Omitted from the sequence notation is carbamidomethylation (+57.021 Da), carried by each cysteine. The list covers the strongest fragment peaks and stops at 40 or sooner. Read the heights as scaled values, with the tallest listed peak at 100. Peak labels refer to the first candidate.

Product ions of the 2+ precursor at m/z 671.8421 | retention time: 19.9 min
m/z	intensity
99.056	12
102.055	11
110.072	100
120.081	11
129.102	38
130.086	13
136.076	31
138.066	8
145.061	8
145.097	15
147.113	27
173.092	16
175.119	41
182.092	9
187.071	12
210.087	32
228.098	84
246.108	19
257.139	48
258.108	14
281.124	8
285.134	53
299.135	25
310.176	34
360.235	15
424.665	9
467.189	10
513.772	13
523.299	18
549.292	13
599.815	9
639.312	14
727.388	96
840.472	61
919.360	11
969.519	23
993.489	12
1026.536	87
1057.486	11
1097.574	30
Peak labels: 102.06 imm. E, 120.08 imm. F, 136.08 imm. Y, 145.06 b2, 145.10 int. TA-CO, 173.09 int. TA, 175.12 y1, 187.07 int. GE, 228.10 b3-H2O, 246.11 b3, 258.11 int. AGE, 299.14 b4-H2O, 360.24 y3, 513.77 y9++, 523.30 y4, 549.29 y10++, 599.82 y11++, 727.39 y6, 840.47 y7, 969.52 y8, 1026.54 y9, 1097.57 y10
Peptide: GSTAGELGFYGKR (very high, 99%)
Matched intensity: 59%; Bond coverage: 9 of 12; Stretches of unproven order: G1-S2, G8-F9, G11-K12

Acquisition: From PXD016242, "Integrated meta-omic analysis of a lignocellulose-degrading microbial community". Sample details: organism: SEM1b microbial consortium (Ruminiclostridium thermocellum, Coprothermobacter proteolyticus, Methanothermobacter thermautotrophicus and others); material: cells from culture; medium: spruce cellulose medium; time: 23 h. Cleavage enzyme: trypsin. Acquisition: HCD on Q Exactive.